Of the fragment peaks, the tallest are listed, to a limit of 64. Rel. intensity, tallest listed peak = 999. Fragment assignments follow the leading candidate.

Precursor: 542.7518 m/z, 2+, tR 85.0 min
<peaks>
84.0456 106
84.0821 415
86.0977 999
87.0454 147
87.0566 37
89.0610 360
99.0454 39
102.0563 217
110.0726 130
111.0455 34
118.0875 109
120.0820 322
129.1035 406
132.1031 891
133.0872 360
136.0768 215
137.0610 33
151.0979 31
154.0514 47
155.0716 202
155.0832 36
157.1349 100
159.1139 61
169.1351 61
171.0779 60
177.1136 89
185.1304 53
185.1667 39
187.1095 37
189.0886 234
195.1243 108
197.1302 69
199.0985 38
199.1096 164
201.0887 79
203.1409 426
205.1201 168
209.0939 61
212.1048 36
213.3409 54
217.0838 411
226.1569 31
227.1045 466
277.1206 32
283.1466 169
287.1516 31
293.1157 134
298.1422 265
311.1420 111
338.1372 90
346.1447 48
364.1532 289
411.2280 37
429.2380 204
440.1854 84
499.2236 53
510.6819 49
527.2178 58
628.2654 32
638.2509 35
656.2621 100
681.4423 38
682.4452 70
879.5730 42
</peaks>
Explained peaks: 132.1031 (y1 +L), 203.1409 (y2 +A), 429.2380 (y4 +PE), 217.0838 (b2 +SE), 364.1532 (b3 +F), 527.2178 (b4 +Y), 656.2621 (b5 +E), 185.1304 (y2-H2O), 411.2280 (y4-H2O), 346.1447 (b3-H2O), 638.2509 (b5-H2O), 189.0886 (a2), 499.2236 (a4), 628.2654 (a5), 199.1096 (internal EP-CO), 201.0887 (internal EA), 209.0939 (internal EP-H2O), 227.1045 (internal EP), 277.1206 (internal EF), 283.1466 (internal FY-CO), 293.1157 (internal YE), 298.1422 (internal PEA), 311.1420 (internal FY), 440.1854 (internal EFY), 84.0456 (immonium E-H2O), 86.0977 (immonium L/I), 102.0563 (immonium E), 120.0820 (immonium F), 136.0768 (immonium Y)
Sequence: SEFYEPEAL (0.99)
PTMs: none | Molecular formula: C50H69N9O18 | Monoisotopic mass: 1083.4761 Da | Matched intensity: 63% | Cleavages seen: 6 of 8 | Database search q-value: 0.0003 | Protein: RUN and FYVE domain-containing protein 1 (RUFY1, Q96T51) | Protein's organism: Homo sapiens | Measured neutral mass: 1083.489 Da | Residues whose order the peaks leave open: S1-E2, P6-E7

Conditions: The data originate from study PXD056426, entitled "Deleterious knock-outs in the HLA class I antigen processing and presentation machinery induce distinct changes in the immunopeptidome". The sample was taken from Homo sapiens. Experimental condition: strain: HAP1; material: cultured cells; extract: HLA class I immunopeptides (W6/32 immunoprecipitation). The experiment did not involve protease digestion of the sample. Acquired on Q Exactive HF with HCD.